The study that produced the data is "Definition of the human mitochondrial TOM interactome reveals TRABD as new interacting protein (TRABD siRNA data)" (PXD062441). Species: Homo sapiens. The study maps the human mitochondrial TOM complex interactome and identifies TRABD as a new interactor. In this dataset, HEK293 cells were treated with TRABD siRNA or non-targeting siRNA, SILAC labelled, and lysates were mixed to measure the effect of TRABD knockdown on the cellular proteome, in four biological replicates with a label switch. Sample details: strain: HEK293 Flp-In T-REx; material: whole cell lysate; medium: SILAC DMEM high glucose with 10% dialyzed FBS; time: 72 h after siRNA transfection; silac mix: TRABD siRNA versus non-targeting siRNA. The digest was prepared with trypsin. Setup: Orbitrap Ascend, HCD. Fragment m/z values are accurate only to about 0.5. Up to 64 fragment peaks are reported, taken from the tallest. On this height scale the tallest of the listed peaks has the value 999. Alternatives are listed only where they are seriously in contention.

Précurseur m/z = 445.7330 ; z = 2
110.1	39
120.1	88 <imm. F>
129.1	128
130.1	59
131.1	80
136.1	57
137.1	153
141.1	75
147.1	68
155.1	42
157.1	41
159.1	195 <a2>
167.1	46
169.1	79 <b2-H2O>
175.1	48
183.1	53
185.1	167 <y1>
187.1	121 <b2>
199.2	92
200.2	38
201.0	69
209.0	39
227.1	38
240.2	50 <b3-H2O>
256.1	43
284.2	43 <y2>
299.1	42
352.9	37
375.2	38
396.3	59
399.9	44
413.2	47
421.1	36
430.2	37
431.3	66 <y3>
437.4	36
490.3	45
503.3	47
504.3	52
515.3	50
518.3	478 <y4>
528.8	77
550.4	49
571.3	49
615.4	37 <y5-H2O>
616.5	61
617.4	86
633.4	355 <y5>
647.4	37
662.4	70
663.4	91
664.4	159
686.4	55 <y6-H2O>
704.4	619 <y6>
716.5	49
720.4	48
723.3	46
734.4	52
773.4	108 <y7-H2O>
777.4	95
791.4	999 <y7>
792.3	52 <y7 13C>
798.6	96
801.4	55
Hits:
#1 VSADSFVR[Label:13C(6)15N(4)]	confident, 99%
Mods: a heavy SILAC label on R8
Elemental formula: C32[13C]6H61N7[15N]4O13
Intensity explained: 55%
Backbone bonds with an ion: 7 of 7
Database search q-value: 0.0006
Species: Homo sapiens
Order taken from the database: none